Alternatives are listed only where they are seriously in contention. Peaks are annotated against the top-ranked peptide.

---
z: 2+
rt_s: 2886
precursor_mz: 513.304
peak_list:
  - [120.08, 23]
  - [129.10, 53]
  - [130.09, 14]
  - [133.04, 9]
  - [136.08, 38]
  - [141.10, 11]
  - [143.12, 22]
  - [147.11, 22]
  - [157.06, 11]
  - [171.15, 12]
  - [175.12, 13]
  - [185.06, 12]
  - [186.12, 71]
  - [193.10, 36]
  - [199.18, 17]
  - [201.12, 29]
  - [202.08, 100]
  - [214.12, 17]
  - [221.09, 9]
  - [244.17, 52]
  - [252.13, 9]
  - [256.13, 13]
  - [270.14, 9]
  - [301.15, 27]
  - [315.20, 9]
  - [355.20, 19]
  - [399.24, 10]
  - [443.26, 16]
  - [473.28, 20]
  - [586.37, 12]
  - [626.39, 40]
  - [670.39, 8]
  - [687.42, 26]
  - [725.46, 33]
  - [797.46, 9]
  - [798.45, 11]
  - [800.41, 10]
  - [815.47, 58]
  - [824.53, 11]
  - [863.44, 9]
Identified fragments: 147.11 (y1), 244.17 (y2), 315.20 (y3), 626.39 (y6), 725.46 (y7), 824.53 (y8), 202.08 (b2), 301.15 (b3), 129.10 (y1-H2O), 130.09 (y1-NH3), 185.06 (b2-NH3), 252.13 (internal-PTA-H2O), 270.14 (internal-PTA)
Peptide call: SNVVLPTAPK (prob. 0.99)
Modified residues: none; Theoretical neutral mass: 1024.5917 Da; Bond coverage: 6 of 9; Protein match: Eukaryotic translation initiation factor 4B (GEV33_013931, A0A8J6H7N4); Location: 992-1001; Taxon: Tenebrio molitor; Measured neutral mass: 1024.593 Da

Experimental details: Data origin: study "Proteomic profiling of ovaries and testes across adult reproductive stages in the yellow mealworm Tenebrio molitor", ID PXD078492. The sample is from Tenebrio molitor. Gonad proteins digested to peptides; EASY-nLC 1200 with C18 trap and 15 cm analytical column, 120-min gradient, Q Exactive HF, data-dependent acquisition. Conditions of this sample: material: ovary; time: 1 days post-eclosion. The protease here was trypsin. MS/MS on Q Exactive HF, fragmentation by HCD.